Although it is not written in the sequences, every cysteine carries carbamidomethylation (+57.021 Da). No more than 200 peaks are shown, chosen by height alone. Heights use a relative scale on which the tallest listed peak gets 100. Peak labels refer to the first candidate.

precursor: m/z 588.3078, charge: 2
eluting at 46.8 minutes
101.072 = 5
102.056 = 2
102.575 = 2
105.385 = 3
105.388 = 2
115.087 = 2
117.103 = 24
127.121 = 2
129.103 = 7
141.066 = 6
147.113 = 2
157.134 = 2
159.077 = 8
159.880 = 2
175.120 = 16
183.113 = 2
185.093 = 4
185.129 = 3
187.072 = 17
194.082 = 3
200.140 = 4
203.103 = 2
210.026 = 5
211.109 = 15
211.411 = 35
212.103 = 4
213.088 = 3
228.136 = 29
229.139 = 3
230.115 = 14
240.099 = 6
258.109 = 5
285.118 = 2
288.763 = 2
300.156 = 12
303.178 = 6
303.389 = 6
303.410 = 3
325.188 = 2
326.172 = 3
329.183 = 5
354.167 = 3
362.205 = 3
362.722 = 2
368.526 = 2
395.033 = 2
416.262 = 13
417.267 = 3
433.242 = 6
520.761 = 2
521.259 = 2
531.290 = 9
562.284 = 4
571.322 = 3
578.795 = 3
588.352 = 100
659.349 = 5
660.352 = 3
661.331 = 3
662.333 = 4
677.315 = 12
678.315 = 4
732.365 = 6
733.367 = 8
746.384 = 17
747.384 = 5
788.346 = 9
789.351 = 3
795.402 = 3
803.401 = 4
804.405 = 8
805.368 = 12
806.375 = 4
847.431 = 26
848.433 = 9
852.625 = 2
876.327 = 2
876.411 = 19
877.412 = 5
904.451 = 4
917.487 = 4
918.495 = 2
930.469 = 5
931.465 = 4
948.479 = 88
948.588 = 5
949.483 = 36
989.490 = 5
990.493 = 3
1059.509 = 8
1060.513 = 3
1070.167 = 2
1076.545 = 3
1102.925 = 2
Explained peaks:
948.479 → y8
949.483 → y8 13C
228.136 → b2
847.431 → y7
746.384 → y6
175.120 → y1
211.109 → b2-NH3
230.115 → int(QT)
416.262 → y3
848.433 → y7 13C
531.290 → y4
1059.509 → y9-NH3
303.178 → y2
329.183 → b3
659.349 → y5
101.072 → imm(Q)
747.384 → y6 13C
930.469 → y8-H2O
212.103 → int(QT-H2O)
931.465 → y8-H2O 13C
200.140 → a2
185.093 → int(TT-H2O)
1060.513 → y9-NH3 13C
660.352 → y5 13C
417.267 → y3 13C
1076.545 → y9
229.139 → b2 13C
203.103 → int(TT)
Candidate sequences:
#1 VQTTSQDLQR | 99%
Formula: C47H82N16O19
Calculated mass: 1174.5942 Da
Precursor mass error: +5.8 ppm
Intensity explained: 44%
Backbone bonds with an ion: 9 of 9
From protein: LD27581p (Syx13, Q9VU45)
Location: 99-108
Observed mass: 1174.601 Da
Residues whose order the peaks leave open: none
Another precursor seems to contribute: GELAQDEANTK, charge 2, m/z 588.28; its peaks: y1 147.113, b2 187.072, b3 300.156, y3 362.205, y4 433.242, y5 562.284, y6 677.315, y7 805.368, y8 876.411, y9 989.490

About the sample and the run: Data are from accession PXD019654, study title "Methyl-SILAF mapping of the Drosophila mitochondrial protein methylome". The sample comes from Drosophila melanogaster. Proteins were proteolysed with trypsin. Frag. method: HCD.